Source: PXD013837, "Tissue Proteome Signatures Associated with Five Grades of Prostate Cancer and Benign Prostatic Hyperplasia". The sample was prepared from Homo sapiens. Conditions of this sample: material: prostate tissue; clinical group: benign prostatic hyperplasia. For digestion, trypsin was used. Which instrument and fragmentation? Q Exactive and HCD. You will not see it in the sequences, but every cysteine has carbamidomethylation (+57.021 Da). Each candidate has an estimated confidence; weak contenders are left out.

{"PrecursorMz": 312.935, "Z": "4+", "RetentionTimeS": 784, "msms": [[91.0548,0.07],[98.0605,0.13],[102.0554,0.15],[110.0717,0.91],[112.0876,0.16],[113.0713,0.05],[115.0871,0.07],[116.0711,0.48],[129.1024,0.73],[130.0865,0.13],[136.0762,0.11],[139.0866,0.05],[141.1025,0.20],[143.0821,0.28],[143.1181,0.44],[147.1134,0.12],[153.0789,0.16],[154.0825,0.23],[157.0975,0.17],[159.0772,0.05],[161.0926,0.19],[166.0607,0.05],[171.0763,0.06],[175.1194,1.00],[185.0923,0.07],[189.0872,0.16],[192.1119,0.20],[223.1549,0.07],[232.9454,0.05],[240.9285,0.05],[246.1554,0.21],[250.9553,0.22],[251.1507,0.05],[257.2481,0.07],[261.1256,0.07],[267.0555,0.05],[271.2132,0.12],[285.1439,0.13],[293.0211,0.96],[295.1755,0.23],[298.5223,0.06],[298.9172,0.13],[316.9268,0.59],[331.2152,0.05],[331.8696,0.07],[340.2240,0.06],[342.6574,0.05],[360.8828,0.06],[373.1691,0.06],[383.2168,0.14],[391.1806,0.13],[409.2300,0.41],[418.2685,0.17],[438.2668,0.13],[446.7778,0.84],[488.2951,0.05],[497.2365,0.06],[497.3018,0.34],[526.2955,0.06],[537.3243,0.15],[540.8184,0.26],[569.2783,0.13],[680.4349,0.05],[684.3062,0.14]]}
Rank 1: ASPTGGIKKPHR
Chance of being right: 99%
Modifications: none
Calculated monoisotopic mass: 1247.7099 Da
Intensity explained: 35%
Bonds covered: 8 of 11
Measured neutral mass: 1247.711 Da
Order not fixed by the main ion series: G6-K8, P10-H11
Matched peaks:
175.12	y(1) +R
409.23	y(3) +PH
537.32	y(4) +K
418.27	y(7)++ +GIK
446.78	y(8)++ +G
497.30	y(9)++ +T
331.87	y(9)+++
295.18	y(11)++++ +SP
159.08	b(2) +AS
438.27	y(8)-NH3++
488.30	y(9)-H2O++
110.07	Imm-H
112.09	Imm-R-NH3